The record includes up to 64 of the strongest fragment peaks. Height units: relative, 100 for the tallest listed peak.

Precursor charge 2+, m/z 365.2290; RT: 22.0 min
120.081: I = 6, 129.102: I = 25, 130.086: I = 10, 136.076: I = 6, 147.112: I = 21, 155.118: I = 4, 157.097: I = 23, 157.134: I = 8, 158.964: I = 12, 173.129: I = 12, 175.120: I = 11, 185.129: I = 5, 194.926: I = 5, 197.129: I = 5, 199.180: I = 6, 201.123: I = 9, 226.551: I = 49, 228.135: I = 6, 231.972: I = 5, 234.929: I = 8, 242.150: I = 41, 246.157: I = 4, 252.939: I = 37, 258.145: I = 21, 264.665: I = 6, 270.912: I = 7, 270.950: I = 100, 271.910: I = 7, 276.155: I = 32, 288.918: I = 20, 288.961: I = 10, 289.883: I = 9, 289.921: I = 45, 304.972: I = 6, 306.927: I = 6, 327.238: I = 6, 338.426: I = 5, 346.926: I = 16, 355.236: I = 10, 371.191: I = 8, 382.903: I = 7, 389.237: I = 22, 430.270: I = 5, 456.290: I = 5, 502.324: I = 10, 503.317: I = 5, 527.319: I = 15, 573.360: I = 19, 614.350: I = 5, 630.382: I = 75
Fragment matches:
* 147.112 = y1 +K
* 276.155 = y2 +E
* 389.237 = y3 +I
* 502.324 = y4 +L
* 573.360 = y5 +A
* 630.382 = y6 +G
* 157.097 = b2 +VG
* 228.135 = b3 +A
* 130.086 = y1-NH3
* 258.145 = y2-H2O
* 129.102 = a2
* 242.150 = internal GAL
* 355.236 = internal GALI
Likeliest peptide: VGALIEK
Confidence: very high, 99%
Runners-up: none close
Modified residues: none; Precursor error: +0.3 ppm; Intensity explained: 39%; Cleavages seen: 6 of 6; Protein: Phosphoglycerate kinase (FOMPIDRAFT_1029596, S8EB38); Neutral mass: 728.443 Da

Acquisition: Sample origin: Fomitopsis pinicola. Peptides were produced with trypsin as the protease. The peptides were measured on Orbitrap Exploris 480.